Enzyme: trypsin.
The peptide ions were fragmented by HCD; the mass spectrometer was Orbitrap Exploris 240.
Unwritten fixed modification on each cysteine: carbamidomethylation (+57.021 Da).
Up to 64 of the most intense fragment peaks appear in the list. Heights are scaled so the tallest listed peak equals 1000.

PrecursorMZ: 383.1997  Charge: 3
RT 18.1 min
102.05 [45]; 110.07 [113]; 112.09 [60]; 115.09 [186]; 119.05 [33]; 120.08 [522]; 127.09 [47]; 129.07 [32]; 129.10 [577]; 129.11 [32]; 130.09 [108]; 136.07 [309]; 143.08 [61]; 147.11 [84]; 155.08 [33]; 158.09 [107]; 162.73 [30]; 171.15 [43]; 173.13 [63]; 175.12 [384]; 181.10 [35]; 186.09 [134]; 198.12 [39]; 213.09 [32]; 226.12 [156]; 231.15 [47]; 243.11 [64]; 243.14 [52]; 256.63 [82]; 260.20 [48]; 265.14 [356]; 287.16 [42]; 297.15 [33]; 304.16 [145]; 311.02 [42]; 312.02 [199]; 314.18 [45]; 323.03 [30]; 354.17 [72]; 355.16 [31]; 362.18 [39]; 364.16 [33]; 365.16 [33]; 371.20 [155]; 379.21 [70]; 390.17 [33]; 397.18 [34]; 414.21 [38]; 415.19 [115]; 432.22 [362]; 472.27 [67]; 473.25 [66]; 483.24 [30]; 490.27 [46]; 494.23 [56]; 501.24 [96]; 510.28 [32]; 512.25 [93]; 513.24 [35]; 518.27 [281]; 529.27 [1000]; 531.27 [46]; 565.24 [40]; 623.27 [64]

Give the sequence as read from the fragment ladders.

Given a precursor m/z of 383.1997 and a charge of 3+, the neutral mass equals 1146.577 Da.

For the y series, read from the C-terminus and start from water plus a proton (19.018):
y1 175.12: +156.10 = R
y2 304.16: +129.04 = E
y3 432.22: +128.06 = Q
y4 529.27: +97.05 = P
From the final y ion to the full peptide (MH+): 618.31 = a gap, not read here

b series read N-terminus first; origin at a proton (1.007):
b2 243.14: +242.13 = maybe E + L/I, or K + N; order not shown
b3 314.18: +71.04 = A
b4 371.20: +57.02 = G
b5 518.27: +147.07 = F

Across the two ladders, b 518.27 to the complement of y 529.27: 101.05 = T

From these steps alone: [gap 242.13]AGFTPQER.

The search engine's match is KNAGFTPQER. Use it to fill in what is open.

- KN: calculated 242.138, observed 242.13
Its calculated mass is 1146.578 Da, and the precursor gives 1146.577.

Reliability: 99%
Labelled peaks:
m/z 529.27: y4
m/z 120.08: Imm-F
m/z 175.12: y1
m/z 432.22: y3
m/z 265.14: y4^2
m/z 518.27: b5
m/z 226.12: b2-NH3
m/z 371.20: b4
m/z 304.16: y2
m/z 186.09: int(NA)
m/z 415.19: y3-NH3
m/z 158.09: y1-NH3
m/z 501.24: b5-NH3
m/z 512.25: y4-NH3
m/z 256.63: y4-NH3^2
m/z 354.17: b4-NH3
m/z 243.11: int(NAG)
m/z 112.09: Imm-R-NH3
m/z 243.14: b2
m/z 490.27: a5
m/z 314.18: b3
m/z 102.05: Imm-E
m/z 414.21: y3-H2O
m/z 297.15: b3-NH3
m/z 129.07: int(AG)
m/z 129.11: Imm-R